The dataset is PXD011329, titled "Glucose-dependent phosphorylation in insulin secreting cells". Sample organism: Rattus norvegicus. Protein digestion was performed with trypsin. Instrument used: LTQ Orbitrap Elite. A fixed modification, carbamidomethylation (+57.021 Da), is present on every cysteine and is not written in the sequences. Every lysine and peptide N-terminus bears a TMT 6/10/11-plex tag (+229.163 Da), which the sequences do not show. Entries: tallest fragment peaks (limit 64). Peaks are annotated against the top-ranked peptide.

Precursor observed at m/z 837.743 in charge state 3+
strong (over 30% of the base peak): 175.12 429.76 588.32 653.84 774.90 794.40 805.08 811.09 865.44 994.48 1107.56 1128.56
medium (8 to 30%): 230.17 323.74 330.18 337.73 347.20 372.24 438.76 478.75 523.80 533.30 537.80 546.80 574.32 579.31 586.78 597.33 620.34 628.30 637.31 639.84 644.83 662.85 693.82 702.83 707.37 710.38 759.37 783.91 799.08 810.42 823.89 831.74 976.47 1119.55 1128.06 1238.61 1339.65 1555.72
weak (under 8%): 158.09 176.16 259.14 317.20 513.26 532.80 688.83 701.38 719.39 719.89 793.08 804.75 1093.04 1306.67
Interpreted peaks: 175.12 [y(1) +R] | 347.20 [y(3) +AT] | 533.30 [y(5) +SV] | 620.34 [y(6) +S] | 707.37 [y(7) +S] | 794.40 [y(8) +S] | 865.44 [y(9) +A] | 994.48 [y(10) +E] | 1107.56 [y(11) +I] | 1238.61 [y(12) +M] | 1339.65 [y(13) +T] | 1555.72 [y(15) +SE] | 317.20 [b(1) +S] | 337.73 [b(2)^2 +K] | 478.75 [b(4)^2 +S[Phospho]D] | 586.78 [b(6)^2 +SE] | 637.31 [b(7)^2 +T] | 702.83 [b(8)^2 +M] | 759.37 [b(9)^2 +I] | 823.89 [b(10)^2 +E] | 158.09 [y(1)-NH3] | 259.14 [y(2)-NH3] | 330.18 [y(3)-NH3] | 976.47 [y(10)-H2O] | 372.24 [b(3)-H3PO4^2] | 429.76 [b(4)-H3PO4^2] | 513.26 [b(5)-H2O^2] | 537.80 [b(6)-H3PO4^2] | 588.32 [b(7)-H3PO4^2] | 628.30 [b(7)-H2O^2] | 1306.67 [b(8)-H3PO4] | 653.84 [b(8)-H3PO4^2] | 693.82 [b(8)-H2O^2] | 710.38 [b(9)-H3PO4^2] | 774.90 [b(10)-H3PO4^2] | 810.42 [b(11)-H3PO4^2] | 805.08 [precursor-H3PO4^3] | 831.74 [precursor-H2O^3] | 230.17 [whole tag]
Matches: {"SKS[Phospho]DSETMIEASSSSVATR": "95%"}
Mods: phosphorylation on S3 | Monoisotopic mass: 2510.1977 Da | Explained intensity: 75% | Bond coverage: 14 of 18 | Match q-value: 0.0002 | Neutral mass: 2510.207 Da